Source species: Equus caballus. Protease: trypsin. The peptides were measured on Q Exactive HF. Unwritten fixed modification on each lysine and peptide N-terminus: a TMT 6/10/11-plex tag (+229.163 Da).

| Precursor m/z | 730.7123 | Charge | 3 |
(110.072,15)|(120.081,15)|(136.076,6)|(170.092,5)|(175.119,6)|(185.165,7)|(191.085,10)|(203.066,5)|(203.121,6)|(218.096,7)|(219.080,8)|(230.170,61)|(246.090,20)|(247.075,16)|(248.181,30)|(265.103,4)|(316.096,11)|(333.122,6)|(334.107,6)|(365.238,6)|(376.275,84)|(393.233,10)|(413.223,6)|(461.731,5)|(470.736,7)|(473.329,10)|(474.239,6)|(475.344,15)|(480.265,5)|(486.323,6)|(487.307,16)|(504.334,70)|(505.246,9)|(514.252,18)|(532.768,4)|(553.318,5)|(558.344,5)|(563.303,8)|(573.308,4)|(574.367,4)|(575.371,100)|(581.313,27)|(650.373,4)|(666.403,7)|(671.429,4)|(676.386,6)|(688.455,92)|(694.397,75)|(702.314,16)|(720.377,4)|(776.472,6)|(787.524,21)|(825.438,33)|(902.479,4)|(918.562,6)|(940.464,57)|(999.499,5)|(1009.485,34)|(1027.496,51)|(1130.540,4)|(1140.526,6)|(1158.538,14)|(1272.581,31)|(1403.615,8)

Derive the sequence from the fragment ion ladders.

The precursor ion (m/z 730.7123, charge 3+) has a neutral mass of 2189.115 Da.

y ladder, starting at 19.018 for water plus a proton, read from the C-terminus:
y1 376.275: +357.257 = K(+229.16)
y2 504.334: +128.059 = Q
y3 575.371: +71.037 = A
y4 688.455: +113.084 = L/I
y5 787.524: +99.069 = V
y6 918.562: +131.038 = M
Last y ion to whole peptide (MH+): 1271.56 = residues left unassigned

b ladder, read from the N-terminal end, beginning with a proton (1.007):
b1 393.233: +392.226 = Y with the terminal +229.16
b2 480.265: +87.032 = S
b3 581.313: +101.048 = T
b4 694.397: +113.084 = L/I
b5 825.438: +131.041 = M
b6 940.464: +115.026 = D
b7 1027.496: +87.032 = S
b8 1158.538: +131.042 = M
b9 1272.581: +114.043 = N
b10 1403.615: +131.034 = M

It matches YSTLMDSMNMVLAQK, which is 2189.130 Da by calculation. The mass differences alone cannot distinguish L from I.

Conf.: 99%
Peak annotations:
136.076 immonium Y
191.085 internal SM-CO
203.066 internal DS
218.096 internal MN-CO
219.080 internal SM
230.170 tag ion
246.090 internal MN
247.075 internal MD
316.096 internal MDS-H2O
333.122 internal SMN
334.107 internal MDS
365.238 a1
376.275 y1
393.233 b1
480.265 b2
486.323 y2-H2O
487.307 y2-NH3
504.334 y2
553.318 a3
558.344 y3-NH3
563.303 b3-H2O
575.371 y3
581.313 b3
666.403 a4
671.429 y4-NH3
676.386 b4-H2O
688.455 y4
694.397 b4
787.524 y5
825.438 b5
918.562 y6
940.464 b6
999.499 a7
1009.485 b7-H2O
1027.496 b7
1130.540 a8
1140.526 b8-H2O
1158.538 b8
1272.581 b9
1403.615 b10